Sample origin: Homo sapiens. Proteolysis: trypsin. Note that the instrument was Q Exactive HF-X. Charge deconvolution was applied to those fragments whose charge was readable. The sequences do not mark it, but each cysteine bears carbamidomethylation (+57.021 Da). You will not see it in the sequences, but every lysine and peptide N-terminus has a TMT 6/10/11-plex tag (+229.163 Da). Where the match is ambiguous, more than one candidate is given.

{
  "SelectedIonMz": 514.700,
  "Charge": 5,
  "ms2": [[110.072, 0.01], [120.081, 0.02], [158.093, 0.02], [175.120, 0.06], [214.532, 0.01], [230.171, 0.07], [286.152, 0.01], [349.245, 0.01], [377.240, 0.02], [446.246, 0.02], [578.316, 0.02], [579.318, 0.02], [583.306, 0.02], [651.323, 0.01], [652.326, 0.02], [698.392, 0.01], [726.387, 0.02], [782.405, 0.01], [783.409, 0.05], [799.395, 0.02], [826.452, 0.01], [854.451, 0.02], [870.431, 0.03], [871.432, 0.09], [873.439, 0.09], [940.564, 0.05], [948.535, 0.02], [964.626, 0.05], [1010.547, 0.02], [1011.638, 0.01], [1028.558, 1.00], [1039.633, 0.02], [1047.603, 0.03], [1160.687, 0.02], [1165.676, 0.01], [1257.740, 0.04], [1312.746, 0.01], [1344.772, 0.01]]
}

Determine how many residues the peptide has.
Its length is 16 residues.

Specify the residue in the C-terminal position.
R (arginine).

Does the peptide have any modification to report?
No modifications to list.

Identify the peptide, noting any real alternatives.
SEHKVWSPLVTEEGKR (confidence 99%)

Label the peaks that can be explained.
175.12	y1
948.54	y6
1047.60	y7
1160.69	y8
1257.74	y9
1344.77	y10
446.25	b2
583.31	b3
940.56	b4
1039.63	b5
1312.75	b7
158.09	y1-NH3
1010.55	b14-H2O^2+
1011.64	a5
110.07	imm. H
230.17	whole tag

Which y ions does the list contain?
y1, y6, y7, y8, y9 and y10.